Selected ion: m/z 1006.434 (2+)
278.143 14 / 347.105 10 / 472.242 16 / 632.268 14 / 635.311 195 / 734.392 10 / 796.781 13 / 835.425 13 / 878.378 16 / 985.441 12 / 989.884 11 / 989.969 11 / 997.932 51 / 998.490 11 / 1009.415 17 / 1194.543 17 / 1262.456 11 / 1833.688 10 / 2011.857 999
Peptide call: QEK(hib)C(cam)GEDEDTVPAEYR (possible, 40%); alternatively none of these (possible, 60%)
Matched peaks: y5 635.31; y6 734.39; y7 835.43; y10 1194.54; b3 472.24; b4 632.27; prec-NH3++ 997.93; prec 2011.86; internal C(cam)GE 347.11

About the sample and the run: Species: Mus musculus. The peptides result from digestion with trypsin. These spectra were measured on timsTOF Pro. Where isotope peaks gave a fragment's charge, it was converted to its singly charged m/z.